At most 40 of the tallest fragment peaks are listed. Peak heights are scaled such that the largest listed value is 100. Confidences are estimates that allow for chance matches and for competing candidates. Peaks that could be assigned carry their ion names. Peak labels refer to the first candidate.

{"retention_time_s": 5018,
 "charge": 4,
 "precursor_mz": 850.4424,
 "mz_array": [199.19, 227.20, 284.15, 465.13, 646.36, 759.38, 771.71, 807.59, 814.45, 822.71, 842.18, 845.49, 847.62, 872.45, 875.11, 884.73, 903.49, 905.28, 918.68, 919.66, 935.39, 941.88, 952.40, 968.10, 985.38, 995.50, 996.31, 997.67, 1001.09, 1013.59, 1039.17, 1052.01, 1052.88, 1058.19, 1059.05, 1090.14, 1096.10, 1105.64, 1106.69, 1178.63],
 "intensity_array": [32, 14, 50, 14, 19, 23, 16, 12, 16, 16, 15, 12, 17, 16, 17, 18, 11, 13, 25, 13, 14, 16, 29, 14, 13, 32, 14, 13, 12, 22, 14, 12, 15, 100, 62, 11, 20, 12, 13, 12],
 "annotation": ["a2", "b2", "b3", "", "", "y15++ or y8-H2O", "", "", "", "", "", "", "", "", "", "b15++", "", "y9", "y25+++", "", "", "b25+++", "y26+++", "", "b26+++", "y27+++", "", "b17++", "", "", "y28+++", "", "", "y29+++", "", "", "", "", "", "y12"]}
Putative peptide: LLGMETMAWQEIRHAIILLTDGKSNMGGSPK selected as M+1 (prob. 0.90)
Calculated mass: 3396.7356 Da; Intensity explained: 49%; Protein: Complement C2 (C2, P06681)

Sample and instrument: This one is from Homo sapiens. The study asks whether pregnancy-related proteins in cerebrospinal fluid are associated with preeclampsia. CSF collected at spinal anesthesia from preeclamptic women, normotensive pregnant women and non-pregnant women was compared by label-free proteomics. The sample: material: cerebrospinal fluid. Proteolytic enzyme: trypsin. Acquisition details: instrument Orbitrap Fusion Lumos, fragmentation HCD. Fragment m/z values are accurate only to about 0.5.